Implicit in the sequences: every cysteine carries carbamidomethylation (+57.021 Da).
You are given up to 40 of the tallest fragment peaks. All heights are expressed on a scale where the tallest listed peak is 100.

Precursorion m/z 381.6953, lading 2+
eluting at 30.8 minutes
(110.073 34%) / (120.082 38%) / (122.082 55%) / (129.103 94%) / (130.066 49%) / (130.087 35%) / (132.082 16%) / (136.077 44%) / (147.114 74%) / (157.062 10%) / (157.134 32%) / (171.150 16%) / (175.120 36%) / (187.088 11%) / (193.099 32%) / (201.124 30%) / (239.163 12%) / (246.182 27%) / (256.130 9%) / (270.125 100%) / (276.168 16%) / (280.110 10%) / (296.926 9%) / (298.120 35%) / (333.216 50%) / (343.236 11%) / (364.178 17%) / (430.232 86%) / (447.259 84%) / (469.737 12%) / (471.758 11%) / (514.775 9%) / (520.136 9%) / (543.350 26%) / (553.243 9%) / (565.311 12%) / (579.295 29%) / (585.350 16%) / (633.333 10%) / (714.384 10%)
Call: EWNSVK (confidence 99%)
PTMs: none
Precursor error: +6.9 ppm
Bond coverage: 5 of 5
Protein's organism: Homo sapiens
Precursor neutral mass: 761.376 Da
Order not fixed by the main ion series: none
Peak assignments: 129.10 y1-H2O, 430.23 y4-NH3, 447.26 y4, 147.11 y1, 333.22 y3, 130.09 y1-NH3, 298.12 b2-H2O, 246.18 y2, 633.33 y5

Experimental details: Species sampled: Homo sapiens. Proteolytic enzyme: trypsin. Fragment ions were generated by HCD.